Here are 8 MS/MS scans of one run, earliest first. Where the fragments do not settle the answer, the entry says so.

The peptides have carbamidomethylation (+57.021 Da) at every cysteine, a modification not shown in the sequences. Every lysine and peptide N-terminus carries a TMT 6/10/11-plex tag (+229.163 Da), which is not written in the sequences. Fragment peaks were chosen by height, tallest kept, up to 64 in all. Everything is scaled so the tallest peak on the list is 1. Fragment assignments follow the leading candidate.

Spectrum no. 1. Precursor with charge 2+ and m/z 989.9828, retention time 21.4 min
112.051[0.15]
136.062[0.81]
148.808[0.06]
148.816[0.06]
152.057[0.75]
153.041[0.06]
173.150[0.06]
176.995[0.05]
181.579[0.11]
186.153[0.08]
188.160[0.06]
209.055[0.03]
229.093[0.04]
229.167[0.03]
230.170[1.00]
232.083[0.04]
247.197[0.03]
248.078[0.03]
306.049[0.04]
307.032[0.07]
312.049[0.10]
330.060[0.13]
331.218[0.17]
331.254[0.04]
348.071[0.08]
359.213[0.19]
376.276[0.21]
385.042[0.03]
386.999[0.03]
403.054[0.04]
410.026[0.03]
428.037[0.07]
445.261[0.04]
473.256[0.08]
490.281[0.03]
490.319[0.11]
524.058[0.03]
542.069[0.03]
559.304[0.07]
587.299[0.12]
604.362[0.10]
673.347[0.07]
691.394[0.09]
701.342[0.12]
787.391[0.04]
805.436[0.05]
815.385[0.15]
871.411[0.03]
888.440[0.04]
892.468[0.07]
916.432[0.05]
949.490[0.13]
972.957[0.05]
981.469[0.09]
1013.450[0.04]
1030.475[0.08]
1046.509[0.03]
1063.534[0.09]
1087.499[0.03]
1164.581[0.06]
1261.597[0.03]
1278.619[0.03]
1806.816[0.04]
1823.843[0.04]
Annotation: whole tag = 230.170, a1 = 331.218, b1 = 359.213, y1 = 376.276, a2 = 445.261, b2 = 473.256, y2 = 490.319, a3 = 559.304, b3 = 587.299, y3 = 604.362, a4 = 673.347, y4 = 691.394, b4 = 701.342, a5 = 787.391, y5 = 805.436, b5 = 815.385, a6 = 888.440, y6 = 892.468, b6 = 916.432, y7 = 949.490, p-NH3²⁺ = 981.469, b7-NH3 = 1013.450, b7 = 1030.475, y8-NH3 = 1046.509, y8 = 1063.534, b8 = 1087.499, y9 = 1164.581, y10-NH3 = 1261.597, y10 = 1278.619
Top candidate: ENNNNTNGSNSNNK, confident, 99%
Bonds covered: 13 of 13 | Source protein: KHDC4/BBP-like KH-domain type I domain-containing protein (PF3D7_0510100, Q8I403) | Species: Plasmodium falciparum

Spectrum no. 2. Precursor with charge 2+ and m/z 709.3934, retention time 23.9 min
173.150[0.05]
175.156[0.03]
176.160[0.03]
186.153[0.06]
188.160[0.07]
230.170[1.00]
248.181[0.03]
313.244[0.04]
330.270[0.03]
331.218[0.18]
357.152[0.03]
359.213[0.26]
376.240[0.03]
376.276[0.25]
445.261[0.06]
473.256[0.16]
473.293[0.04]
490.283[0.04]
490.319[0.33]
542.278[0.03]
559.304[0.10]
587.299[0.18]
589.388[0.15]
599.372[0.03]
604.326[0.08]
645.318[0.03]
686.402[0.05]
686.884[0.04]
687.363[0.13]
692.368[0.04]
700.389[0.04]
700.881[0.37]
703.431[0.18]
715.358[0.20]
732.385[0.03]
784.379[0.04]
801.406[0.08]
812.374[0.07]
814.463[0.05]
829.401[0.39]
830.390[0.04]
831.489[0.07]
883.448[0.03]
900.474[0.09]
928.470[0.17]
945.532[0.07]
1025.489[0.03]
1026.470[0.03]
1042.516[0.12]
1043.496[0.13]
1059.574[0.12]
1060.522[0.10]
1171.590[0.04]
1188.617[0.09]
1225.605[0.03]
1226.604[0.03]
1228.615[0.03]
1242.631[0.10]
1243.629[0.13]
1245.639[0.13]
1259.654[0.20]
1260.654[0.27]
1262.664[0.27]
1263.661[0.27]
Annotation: whole tag = 230.170, a1 = 331.218, NNQ internal = 357.152, b1 = 359.213, y1 = 376.276, a2 = 445.261, b2 = 473.256, y2-NH3 = 473.293, y2 = 490.319, a3 = 559.304, b3 = 587.299, y3 = 589.388, y4-NH3 = 686.402, a4 = 687.363, p-H2O²⁺ = 700.389, p-NH3²⁺ = 700.881, y4 = 703.431, b4 = 715.358, a5 = 801.406, b5-NH3 = 812.374, y5-NH3 = 814.463, b5 = 829.401, y5 = 831.489, a6 = 900.474, b6 = 928.470, y6 = 945.532, b7-NH3 = 1025.489, b7 = 1042.516, y7 = 1059.574
Top candidate: ENNQNVNK, confident, 99%
Bonds covered: 7 of 7 | Source protein: Rhoptry associated adhesin (PF3D7_1012200, Q8IJS3) | Species: Plasmodium falciparum

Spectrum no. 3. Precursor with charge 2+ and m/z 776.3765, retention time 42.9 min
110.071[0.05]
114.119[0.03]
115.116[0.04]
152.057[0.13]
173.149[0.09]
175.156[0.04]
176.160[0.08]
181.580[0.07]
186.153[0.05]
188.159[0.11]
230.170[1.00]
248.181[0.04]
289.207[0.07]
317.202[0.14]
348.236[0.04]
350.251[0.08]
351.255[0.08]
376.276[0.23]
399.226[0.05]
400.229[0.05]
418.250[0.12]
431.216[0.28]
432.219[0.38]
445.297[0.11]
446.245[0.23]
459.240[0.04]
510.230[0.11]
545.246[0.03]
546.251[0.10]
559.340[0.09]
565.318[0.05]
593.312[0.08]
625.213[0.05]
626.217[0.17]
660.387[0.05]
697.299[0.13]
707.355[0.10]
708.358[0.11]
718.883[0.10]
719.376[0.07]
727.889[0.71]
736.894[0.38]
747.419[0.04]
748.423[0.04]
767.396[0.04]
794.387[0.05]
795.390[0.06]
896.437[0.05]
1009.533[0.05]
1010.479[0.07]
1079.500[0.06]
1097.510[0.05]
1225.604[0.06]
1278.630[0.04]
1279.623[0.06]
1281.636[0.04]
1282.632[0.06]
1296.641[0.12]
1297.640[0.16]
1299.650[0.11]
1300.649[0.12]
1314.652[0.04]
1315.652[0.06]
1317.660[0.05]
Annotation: whole tag = 230.170, a1 = 289.207, b1 = 317.202, y1 = 376.276, a2 = 418.250, y2-H3PO4 = 445.297, b2 = 446.245, y7-NH3²⁺ = 545.246, y3-H3PO4 = 559.340, a3 = 565.318, b3 = 593.312, y4-H3PO4 = 660.387, b4 = 707.355, y5-H3PO4 = 747.419, b5 = 794.387
Top candidate: SEFNSTNS(ph)K, fairly confident, 95%
Bonds covered: 6 of 8 | Source protein: AP2 domain transcription factor, putative (PF3D7_1342900, C0H5G5) | Species: Plasmodium falciparum

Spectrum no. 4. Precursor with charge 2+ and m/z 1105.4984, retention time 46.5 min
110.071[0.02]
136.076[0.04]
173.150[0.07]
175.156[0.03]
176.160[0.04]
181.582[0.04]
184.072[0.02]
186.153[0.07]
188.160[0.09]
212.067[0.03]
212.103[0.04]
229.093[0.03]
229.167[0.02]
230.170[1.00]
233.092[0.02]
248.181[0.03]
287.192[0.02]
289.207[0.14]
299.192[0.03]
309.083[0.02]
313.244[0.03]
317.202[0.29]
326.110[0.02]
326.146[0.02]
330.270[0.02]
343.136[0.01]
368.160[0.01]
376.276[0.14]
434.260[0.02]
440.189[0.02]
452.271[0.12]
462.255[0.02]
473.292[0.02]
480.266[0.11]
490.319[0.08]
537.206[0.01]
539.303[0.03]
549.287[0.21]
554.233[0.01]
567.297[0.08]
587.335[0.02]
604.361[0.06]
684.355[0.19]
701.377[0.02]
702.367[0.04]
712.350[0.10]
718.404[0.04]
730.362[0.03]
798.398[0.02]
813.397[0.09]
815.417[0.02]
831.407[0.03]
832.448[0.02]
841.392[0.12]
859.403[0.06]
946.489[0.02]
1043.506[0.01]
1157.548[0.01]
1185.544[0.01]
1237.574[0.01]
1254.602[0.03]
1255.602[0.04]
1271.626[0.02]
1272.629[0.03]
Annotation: Imm-Y = 136.076, PN internal = 212.103, NN internal = 229.093, whole tag = 230.170, a1 = 289.207, b1 = 317.202, PNN internal = 326.146, NNN internal = 343.136, y1 = 376.276, PNNN internal = 440.189, a2 = 452.271, b2-H2O = 462.255, y2-NH3 = 473.292, b2 = 480.266, y2 = 490.319, b3-H3PO4 = 549.287, PNNNN internal = 554.233, y3-NH3 = 587.335, y3 = 604.361, y4-NH3 = 701.377, b4-H3PO4 = 712.350, y4 = 718.404, y5-NH3 = 815.417, y5 = 832.448, b5-H3PO4 = 841.392, y6 = 946.489, y7-NH3 = 1043.506, y8-NH3 = 1157.548, y9-NH3 = 1254.602, y9-NH3 M+1 = 1255.602, y9 = 1271.626, y9 M+1 = 1272.629
Top candidate: SYS(ph)YEPNNNNNNNK, confident, 99%
Bonds covered: 9 of 13 | Source protein: DEAD/DEAH box helicase, putative (PF3D7_1425400, Q8ILK9) | Species: Plasmodium falciparum

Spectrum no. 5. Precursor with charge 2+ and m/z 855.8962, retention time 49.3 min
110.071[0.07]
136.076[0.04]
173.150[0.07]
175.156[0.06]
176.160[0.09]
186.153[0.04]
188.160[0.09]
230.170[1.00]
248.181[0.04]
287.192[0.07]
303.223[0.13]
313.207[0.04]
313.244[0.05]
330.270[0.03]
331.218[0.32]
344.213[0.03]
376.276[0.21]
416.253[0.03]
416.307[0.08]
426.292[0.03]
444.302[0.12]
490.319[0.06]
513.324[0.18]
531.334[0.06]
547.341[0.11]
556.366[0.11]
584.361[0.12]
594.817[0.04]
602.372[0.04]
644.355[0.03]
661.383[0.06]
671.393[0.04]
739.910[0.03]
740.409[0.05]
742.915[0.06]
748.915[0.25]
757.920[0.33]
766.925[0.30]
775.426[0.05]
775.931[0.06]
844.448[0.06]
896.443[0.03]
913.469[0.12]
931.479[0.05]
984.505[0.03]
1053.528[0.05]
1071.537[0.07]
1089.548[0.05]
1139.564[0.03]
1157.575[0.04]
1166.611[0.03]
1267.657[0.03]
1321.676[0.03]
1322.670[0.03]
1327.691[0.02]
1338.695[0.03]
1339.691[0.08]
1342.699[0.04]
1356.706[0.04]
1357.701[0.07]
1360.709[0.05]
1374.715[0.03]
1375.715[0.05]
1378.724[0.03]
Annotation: whole tag = 230.170, a1 = 303.223, b1 = 331.218, y1 = 376.276, a2 = 416.307, b2-H2O = 426.292, b2 = 444.302, y2 = 490.319, b3-H2O = 513.324, b3 = 531.334, y3 = 547.341, b4-H2O = 584.361, b4 = 602.372, y4-NH3 = 644.355, y4 = 661.383, b5-H3PO4 = 671.393, y5 = 775.426, y6-H3PO4 = 844.448
Top candidate: TISAS(ph)S(ph)NNGNK, leaning, 75%; TIS(ph)ASS(ph)NNGNK, doubtful, 25%
The fragments leave the site open.
Source protein: MerC domain-containing protein, putative (PF3D7_0523900, C0H4G1) | Species: Plasmodium falciparum

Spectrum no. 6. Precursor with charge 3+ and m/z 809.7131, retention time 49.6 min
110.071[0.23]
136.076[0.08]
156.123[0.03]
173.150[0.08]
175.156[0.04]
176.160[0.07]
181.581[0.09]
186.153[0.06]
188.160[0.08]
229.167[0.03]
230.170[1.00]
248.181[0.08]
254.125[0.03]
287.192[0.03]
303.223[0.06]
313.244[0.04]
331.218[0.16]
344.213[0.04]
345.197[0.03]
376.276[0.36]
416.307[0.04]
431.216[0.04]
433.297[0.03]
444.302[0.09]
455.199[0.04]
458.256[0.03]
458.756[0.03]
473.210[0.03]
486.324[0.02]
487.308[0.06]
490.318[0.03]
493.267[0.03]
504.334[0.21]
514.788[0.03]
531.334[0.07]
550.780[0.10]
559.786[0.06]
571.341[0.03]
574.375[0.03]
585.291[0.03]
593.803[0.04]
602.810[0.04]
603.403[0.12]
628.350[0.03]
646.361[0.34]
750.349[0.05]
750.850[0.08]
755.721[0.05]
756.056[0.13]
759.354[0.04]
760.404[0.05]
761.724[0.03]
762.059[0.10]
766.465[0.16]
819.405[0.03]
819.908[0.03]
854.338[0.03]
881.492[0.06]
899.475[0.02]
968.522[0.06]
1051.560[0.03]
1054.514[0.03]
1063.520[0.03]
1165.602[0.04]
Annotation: Imm-Y = 136.076, whole tag = 230.170, a1 = 303.223, b1 = 331.218, y1 = 376.276, a2 = 416.307, b2 = 444.302, b6²⁺ = 458.756, SDNR internal = 473.210, y2-H2O = 486.324, y2-NH3 = 487.308, b7-H3PO4²⁺ = 493.267, y2 = 504.334, b3 = 531.334, b8-H3PO4²⁺ = 550.780, y3 = 603.403, b4-H2O = 628.350, b4 = 646.361, b5 = 760.404, y4 = 766.465, y5 = 881.492, b6-NH3 = 899.475, y6 = 968.522, y7-CH4SO = 1051.560, y8-CH4SO = 1165.602
Top candidate: TISDNRS(ph)DNM(ox)SDYVQK, confident, 98%
Bonds covered: 12 of 15 | Source protein: Uncharacterized protein (PF3D7_1238500, Q8I538) | Species: Plasmodium falciparum

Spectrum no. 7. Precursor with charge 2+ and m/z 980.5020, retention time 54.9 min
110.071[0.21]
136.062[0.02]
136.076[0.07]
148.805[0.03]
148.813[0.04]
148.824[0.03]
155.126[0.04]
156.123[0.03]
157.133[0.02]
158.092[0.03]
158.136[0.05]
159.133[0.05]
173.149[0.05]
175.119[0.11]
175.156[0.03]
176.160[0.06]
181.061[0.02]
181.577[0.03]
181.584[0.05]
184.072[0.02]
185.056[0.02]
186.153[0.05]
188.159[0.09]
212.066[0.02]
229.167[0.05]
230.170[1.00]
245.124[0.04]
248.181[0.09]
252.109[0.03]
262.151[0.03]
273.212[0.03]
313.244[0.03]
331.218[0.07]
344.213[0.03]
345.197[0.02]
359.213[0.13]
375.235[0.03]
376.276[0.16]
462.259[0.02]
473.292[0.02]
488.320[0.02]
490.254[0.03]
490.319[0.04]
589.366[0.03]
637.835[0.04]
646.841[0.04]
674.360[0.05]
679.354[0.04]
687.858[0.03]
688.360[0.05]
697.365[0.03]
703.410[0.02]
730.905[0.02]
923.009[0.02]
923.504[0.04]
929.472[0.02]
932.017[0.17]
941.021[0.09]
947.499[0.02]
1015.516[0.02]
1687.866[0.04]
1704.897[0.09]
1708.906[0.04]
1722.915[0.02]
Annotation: y1-NH3 = 158.092, y1 = 175.119, whole tag = 230.170, y2-NH3 = 245.124, y2 = 262.151, a1 = 331.218, b1 = 359.213, y3 = 375.235, a2 = 462.259, y4 = 488.320, b2 = 490.254, y5 = 589.366, b8-H3PO4²⁺ = 687.858, y6 = 703.410, y8-NH3 = 929.472, y9-H3PO4 = 1015.516
Top candidate: EMKS(ph)NENTIISR, confident, 99%
Bonds covered: 8 of 11 | Source protein: P-type Ca(2+) transporter (PF3D7_0106300, Q76NN8) | Species: Plasmodium falciparum

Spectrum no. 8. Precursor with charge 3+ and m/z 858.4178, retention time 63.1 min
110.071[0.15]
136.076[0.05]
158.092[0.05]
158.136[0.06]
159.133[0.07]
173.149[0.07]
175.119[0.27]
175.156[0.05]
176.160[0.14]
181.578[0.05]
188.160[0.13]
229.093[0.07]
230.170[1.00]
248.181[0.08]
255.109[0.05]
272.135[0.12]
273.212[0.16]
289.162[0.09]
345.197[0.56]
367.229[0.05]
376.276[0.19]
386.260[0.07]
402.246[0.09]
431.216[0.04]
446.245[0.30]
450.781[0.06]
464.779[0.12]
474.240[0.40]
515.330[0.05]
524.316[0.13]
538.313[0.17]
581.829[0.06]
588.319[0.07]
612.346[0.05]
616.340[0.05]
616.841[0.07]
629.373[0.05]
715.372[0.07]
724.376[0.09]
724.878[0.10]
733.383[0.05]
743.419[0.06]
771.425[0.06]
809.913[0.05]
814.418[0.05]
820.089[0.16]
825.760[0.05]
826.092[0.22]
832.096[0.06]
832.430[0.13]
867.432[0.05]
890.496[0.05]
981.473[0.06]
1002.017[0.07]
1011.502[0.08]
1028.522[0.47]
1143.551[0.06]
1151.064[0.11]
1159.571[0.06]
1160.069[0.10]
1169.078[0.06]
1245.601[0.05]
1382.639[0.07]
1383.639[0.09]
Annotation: y1-NH3 = 158.092, y1 = 175.119, NN internal = 229.093, whole tag = 230.170, y2-NH3 = 272.135, y2 = 289.162, b1 = 345.197, y3 = 402.246, a2 = 446.245, b4²⁺ = 464.779, b2 = 474.240, y4 = 515.330, b5²⁺ = 538.313, b6²⁺ = 581.829, y5-NH3 = 612.346, b7-H3PO4²⁺ = 616.340, b7-H3PO4²⁺ M+1 = 616.841, y5 = 629.373, b9-H3PO4²⁺ = 724.376, b9-H3PO4²⁺ M+1 = 724.878, y6 = 743.419, b11-H3PO4²⁺ = 809.913, p-H3PO4³⁺ = 825.760, y9-NH3 = 1011.502, y9 = 1028.522, y10 = 1143.551
Top candidate: DEPKFSS(ph)TDGNNNNIINR, fairly confident, 85%; DEPKFS(ph)STDGNNNNIINR, doubtful, 10%
The fragments leave the site open.
Bonds covered: 13 of 17 | Source protein: RING-type E3 ubiquitin transferase (PF3D7_1233600, Q8I586) | Species: Plasmodium falciparum

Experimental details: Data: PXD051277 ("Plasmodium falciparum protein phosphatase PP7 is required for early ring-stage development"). The origin of the sample is Plasmodium falciparum 3D7. The study examines the role of the calcium-dependent phosphatase PP7 in asexual blood-stage Plasmodium falciparum using a rapamycin-inducible DiCre gene disruption line. Schizonts from vehicle (DMSO) and rapamycin-treated PP7-HA:loxP parasites (five replicates each) were pooled into one TMT10plex set for phosphoproteomics, so each run mixes both conditions. Recorded for this sample: strain: 3D7 DiCre PP7-HA:loxP; material: schizonts (saponin-lysed parasite pellet); medium: RPMI 1640 with Albumax II in human erythrocytes; extract: SMOAC phosphopeptide enrichment, basic reversed-phase fractionation; tmt channels: vehicle (DMSO) vs rapamycin-induced PP7 disruption, 5 each; fraction: fraction 4. Digestion was done with trypsin. Instrument used: Orbitrap Eclipse. Fragmentation used: HCD.